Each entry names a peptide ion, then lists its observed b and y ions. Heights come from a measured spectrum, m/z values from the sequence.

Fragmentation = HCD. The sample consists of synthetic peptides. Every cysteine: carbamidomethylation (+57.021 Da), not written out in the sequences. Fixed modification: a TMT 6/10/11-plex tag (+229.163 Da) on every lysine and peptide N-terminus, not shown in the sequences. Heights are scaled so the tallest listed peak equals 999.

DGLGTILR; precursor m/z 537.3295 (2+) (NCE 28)
peak_mz 899.54, intensity 569, ion b7
peak_mz 786.46, intensity 699, ion b6
peak_mz 729.46, intensity 460, ion y7
peak_mz 673.37, intensity 390, ion b5
peak_mz 572.32, intensity 60, ion b4
peak_mz 559.36, intensity 140, ion y5
peak_mz 402.22, intensity 50, ion b2
peak_mz 345.20, intensity 440, ion b1
peak_mz 288.20, intensity 50, ion y2
peak_mz 175.12, intensity 999, ion y1

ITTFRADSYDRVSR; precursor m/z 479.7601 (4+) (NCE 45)
peak_mz 700.36, intensity 230, ion b10^2
peak_mz 561.31, intensity 100, ion b8^2
peak_mz 545.35, intensity 340, ion b3
peak_mz 534.76, intensity 210, ion y9^2
peak_mz 517.80, intensity 699, ion b7^2
peak_mz 499.24, intensity 120, ion y8^2
peak_mz 444.30, intensity 470, ion b2
peak_mz 441.73, intensity 759, ion y7^2
peak_mz 424.76, intensity 110, ion b5^2
peak_mz 361.22, intensity 500, ion y3
peak_mz 343.25, intensity 569, ion b1
peak_mz 262.15, intensity 450, ion y2
peak_mz 259.16, intensity 689, ion y4^2
peak_mz 175.12, intensity 999, ion y1

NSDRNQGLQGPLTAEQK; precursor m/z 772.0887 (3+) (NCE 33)
peak_mz 885.00, intensity 500, ion y14^2
peak_mz 805.93, intensity 500, ion b13^2
peak_mz 805.46, intensity 999, ion y5
peak_mz 755.40, intensity 500, ion b12^2
peak_mz 704.41, intensity 999, ion y4
peak_mz 650.33, intensity 500, ion b10^2
peak_mz 633.38, intensity 500, ion y3
peak_mz 621.82, intensity 999, ion b9^2
peak_mz 546.27, intensity 500, ion b3
peak_mz 504.33, intensity 500, ion y2

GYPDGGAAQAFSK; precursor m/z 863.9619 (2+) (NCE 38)
peak_mz 1351.65, intensity 20, ion b12
peak_mz 1277.67, intensity 250, ion y11
peak_mz 1264.62, intensity 50, ion b11
peak_mz 1180.62, intensity 50, ion y10
peak_mz 1117.55, intensity 110, ion b10
peak_mz 1065.59, intensity 360, ion y9
peak_mz 1046.51, intensity 200, ion b9
peak_mz 1008.57, intensity 60, ion y8
peak_mz 951.55, intensity 40, ion y7
peak_mz 918.45, intensity 160, ion b8
peak_mz 880.51, intensity 170, ion y6
peak_mz 847.41, intensity 240, ion b7
peak_mz 809.47, intensity 190, ion y5
peak_mz 776.38, intensity 150, ion b6
peak_mz 719.36, intensity 70, ion b5
peak_mz 681.41, intensity 380, ion y4
peak_mz 662.33, intensity 859, ion b4
peak_mz 639.34, intensity 40, ion y11^2
peak_mz 610.38, intensity 400, ion y3
peak_mz 463.31, intensity 529, ion y2
peak_mz 450.26, intensity 999, ion b2
peak_mz 376.28, intensity 490, ion y1
peak_mz 287.19, intensity 959, ion b1

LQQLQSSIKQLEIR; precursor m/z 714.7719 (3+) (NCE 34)
peak_mz 984.60, intensity 100, ion b13^2
peak_mz 928.06, intensity 410, ion b12^2
peak_mz 900.53, intensity 110, ion y13^2
peak_mz 863.53, intensity 70, ion b11^2
peak_mz 840.51, intensity 30, ion b5
peak_mz 836.50, intensity 50, ion y12^2
peak_mz 806.99, intensity 70, ion b10^2
peak_mz 772.47, intensity 50, ion y11^2
peak_mz 742.96, intensity 100, ion b9^2
peak_mz 715.93, intensity 50, ion y10^2
peak_mz 712.46, intensity 70, ion b4
peak_mz 658.39, intensity 40, ion y5
peak_mz 651.90, intensity 60, ion y9^2
peak_mz 608.38, intensity 50, ion y8^2
peak_mz 599.37, intensity 140, ion b3
peak_mz 564.87, intensity 30, ion y7^2
peak_mz 530.33, intensity 30, ion y4
peak_mz 508.33, intensity 30, ion y6^2
peak_mz 471.31, intensity 110, ion b2
peak_mz 417.25, intensity 40, ion y3
peak_mz 343.25, intensity 220, ion b1
peak_mz 288.20, intensity 999, ion y2
peak_mz 175.12, intensity 330, ion y1

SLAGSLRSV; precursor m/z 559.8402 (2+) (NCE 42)
peak_mz 802.48, intensity 170, ion y8
peak_mz 758.46, intensity 220, ion b6
peak_mz 689.39, intensity 220, ion y7
peak_mz 645.38, intensity 999, ion b5
peak_mz 618.36, intensity 190, ion y6
peak_mz 561.34, intensity 40, ion y5
peak_mz 558.34, intensity 619, ion b4
peak_mz 501.32, intensity 529, ion b3
peak_mz 474.30, intensity 90, ion y4
peak_mz 457.78, intensity 470, ion b7^2
peak_mz 430.29, intensity 500, ion b2
peak_mz 361.22, intensity 130, ion y3
peak_mz 345.20, intensity 90, ion y7^2
peak_mz 317.20, intensity 959, ion b1
peak_mz 205.12, intensity 539, ion y2
peak_mz 118.09, intensity 190, ion y1

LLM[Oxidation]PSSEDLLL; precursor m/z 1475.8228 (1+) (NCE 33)
peak_mz 1344.73, intensity 150, ion b10
peak_mz 1231.64, intensity 170, ion b9
peak_mz 1118.56, intensity 300, ion b8
peak_mz 1020.49, intensity 10, ion y9
peak_mz 1003.53, intensity 70, ion b7
peak_mz 874.49, intensity 60, ion b6
peak_mz 873.46, intensity 170, ion y8
peak_mz 787.46, intensity 80, ion b5
peak_mz 700.43, intensity 20, ion b4
peak_mz 603.37, intensity 699, ion b3
peak_mz 456.34, intensity 999, ion b2
peak_mz 343.25, intensity 619, ion b1
peak_mz 245.19, intensity 10, ion y2

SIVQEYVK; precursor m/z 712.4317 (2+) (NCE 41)
peak_mz 994.58, intensity 180, ion y6
peak_mz 949.52, intensity 310, ion b6
peak_mz 895.51, intensity 250, ion y5
peak_mz 786.46, intensity 539, ion b5
peak_mz 767.45, intensity 280, ion y4
peak_mz 657.41, intensity 360, ion b4
peak_mz 638.41, intensity 350, ion y3
peak_mz 529.35, intensity 500, ion b3
peak_mz 475.34, intensity 310, ion y2
peak_mz 430.29, intensity 749, ion b2
peak_mz 376.28, intensity 999, ion y1
peak_mz 317.20, intensity 809, ion b1

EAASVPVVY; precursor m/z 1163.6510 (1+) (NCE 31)
peak_mz 982.58, intensity 70, ion b8
peak_mz 883.51, intensity 150, ion b7
peak_mz 784.44, intensity 60, ion b6
peak_mz 687.39, intensity 659, ion b5
peak_mz 588.32, intensity 999, ion b4
peak_mz 501.29, intensity 250, ion b3
peak_mz 477.27, intensity 40, ion y4
peak_mz 430.25, intensity 110, ion b2
peak_mz 359.21, intensity 90, ion b1
peak_mz 281.15, intensity 30, ion y2

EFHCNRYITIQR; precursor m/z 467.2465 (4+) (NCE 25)
peak_mz 725.86, intensity 95, ion b9^2
peak_mz 680.85, intensity 48, ion y10^2
peak_mz 675.33, intensity 48, ion b8^2
peak_mz 643.34, intensity 48, ion b3
peak_mz 618.79, intensity 95, ion b7^2
peak_mz 612.32, intensity 999, ion y9^2
peak_mz 532.30, intensity 190, ion y8^2
peak_mz 517.31, intensity 285, ion y4
peak_mz 506.28, intensity 333, ion b2
peak_mz 503.26, intensity 285, ion y11^3
peak_mz 484.24, intensity 143, ion b9^3
peak_mz 454.23, intensity 143, ion y10^3
peak_mz 450.56, intensity 143, ion b8^3
peak_mz 416.26, intensity 143, ion y3
peak_mz 412.86, intensity 143, ion b7^3
peak_mz 359.21, intensity 238, ion b1
peak_mz 358.51, intensity 95, ion b6^3
peak_mz 322.17, intensity 238, ion b3^2
peak_mz 303.18, intensity 95, ion y2
peak_mz 175.12, intensity 95, ion y1